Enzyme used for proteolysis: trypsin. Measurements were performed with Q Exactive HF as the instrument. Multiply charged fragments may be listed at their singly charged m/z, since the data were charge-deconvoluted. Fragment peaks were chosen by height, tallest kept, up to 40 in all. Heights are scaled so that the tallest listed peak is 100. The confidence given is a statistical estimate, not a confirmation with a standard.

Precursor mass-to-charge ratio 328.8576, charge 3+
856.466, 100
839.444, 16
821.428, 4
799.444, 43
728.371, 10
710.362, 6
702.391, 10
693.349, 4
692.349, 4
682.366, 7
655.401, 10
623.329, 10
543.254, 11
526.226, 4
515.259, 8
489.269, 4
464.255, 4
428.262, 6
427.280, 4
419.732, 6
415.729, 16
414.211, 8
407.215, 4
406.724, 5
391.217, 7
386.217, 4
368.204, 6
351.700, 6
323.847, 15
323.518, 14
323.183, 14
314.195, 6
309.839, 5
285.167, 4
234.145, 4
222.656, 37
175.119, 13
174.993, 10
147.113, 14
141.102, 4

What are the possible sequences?
KGPGRPTGSK (99%)

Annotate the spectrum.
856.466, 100 y9
839.444, 16 y9-NH3
821.428, 4 b9-NH3
799.444, 43 y8
728.371, 10 unassigned
710.362, 6 unassigned
702.391, 10 y7
693.349, 4 unassigned
692.349, 4 unassigned
682.366, 7 unassigned
655.401, 10 unassigned
623.329, 10 unassigned
543.254, 11 unassigned
526.226, 4 unassigned
515.259, 8 unassigned
489.269, 4 y5
464.255, 4 unassigned
428.262, 6 unassigned
427.280, 4 unassigned
419.732, 6 b9 2+
415.729, 16 unassigned
414.211, 8 unassigned
407.215, 4 unassigned
406.724, 5 unassigned
391.217, 7 y8-H2O 2+
386.217, 4 unassigned
368.204, 6 int GPGR
351.700, 6 y7 2+
323.847, 15 unassigned
323.518, 14 unassigned
323.183, 14 unassigned
314.195, 6 unassigned
309.839, 5 unassigned
285.167, 4 unassigned
234.145, 4 y2
222.656, 37 unassigned
175.119, 13 unassigned
174.993, 10 unassigned
147.113, 14 y1
141.102, 4 unassigned

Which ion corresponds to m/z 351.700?
Assignment for m/z 351.700: y7 2+, i.e. the last 7 residues (GRPTGSK), charge 2+.

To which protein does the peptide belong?
High mobility group protein B2 (Hmgb2, P30681), residues 173 to 182.

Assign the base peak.
m/z 856.466 = y9; the last 9 residues (GPGRPTGSK), charge 1+.

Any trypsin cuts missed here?
The chain stayed uncut after K1, which makes 1.